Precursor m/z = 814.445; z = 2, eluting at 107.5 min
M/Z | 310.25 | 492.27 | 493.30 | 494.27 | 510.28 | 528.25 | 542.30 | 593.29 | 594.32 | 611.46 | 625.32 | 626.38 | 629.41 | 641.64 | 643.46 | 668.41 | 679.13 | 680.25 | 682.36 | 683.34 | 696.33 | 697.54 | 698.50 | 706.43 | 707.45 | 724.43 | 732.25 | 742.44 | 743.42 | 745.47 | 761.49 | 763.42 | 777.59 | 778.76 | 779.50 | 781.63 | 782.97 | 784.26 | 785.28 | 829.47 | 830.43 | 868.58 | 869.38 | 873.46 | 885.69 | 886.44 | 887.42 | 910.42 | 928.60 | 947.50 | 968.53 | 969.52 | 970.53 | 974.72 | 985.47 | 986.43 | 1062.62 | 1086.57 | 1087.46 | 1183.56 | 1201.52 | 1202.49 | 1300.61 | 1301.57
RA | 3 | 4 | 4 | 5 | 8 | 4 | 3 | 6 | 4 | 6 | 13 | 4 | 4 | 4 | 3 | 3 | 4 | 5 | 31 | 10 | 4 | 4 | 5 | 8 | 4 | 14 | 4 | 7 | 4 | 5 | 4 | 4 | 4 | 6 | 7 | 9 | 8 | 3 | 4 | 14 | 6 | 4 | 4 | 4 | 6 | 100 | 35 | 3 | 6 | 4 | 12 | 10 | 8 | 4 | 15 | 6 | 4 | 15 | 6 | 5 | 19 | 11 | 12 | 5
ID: LTIVDTVGFGDQINK(+8.01) (99%)
PTMs: a heavy SILAC label on K15 | Elemental formula: C66[13C]6H118N16[15N]2O24 | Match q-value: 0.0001 | Protein match: Septin-11 (SEPTIN11, Q9NVA2) | Position in protein: 96-110 | Order not fixed by the main ion series: L1-I3, G10-D11, Q12-K15
Peak annotations: b3-18 (310.25) | y4-18 (492.27) | y4 (510.28) | b5 (542.30) | y5 or b6-18 (625.32) | b6 (643.46) | y6 (682.36) | y6 M+1 (683.34) | b7-18 (724.43) | b7 (742.44) | b7 M+1 (743.42) | y7 (829.47) | y7 M+1 (830.43) | y8 (886.44) | y8 M+1 (887.42) | y9-17 (968.53) | y9 (985.47) | y9 M+1 (986.43) | y10 (1086.57) | y10 M+1 (1087.46) | y11-18 (1183.56) | y11 (1201.52) | y11 M+1 (1202.49) | y12 (1300.61) | y12 M+1 (1301.57)

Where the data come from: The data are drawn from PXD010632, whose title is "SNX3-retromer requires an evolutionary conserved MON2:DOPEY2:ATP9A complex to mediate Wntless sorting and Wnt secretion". Source species: Homo sapiens. Recorded for this sample: strain: RPE-1; material: cell lysate; extract: GFP nanotrap immunoprecipitation; silac channels: GFP (light), GFP-SNX3 (medium), GFP-SNX12 (heavy). The protein sample was treated with trypsin for digestion. MS2 spectra: CID, acquired on LTQ Orbitrap Velos. Fragment m/z values are accurate only to about 0.5.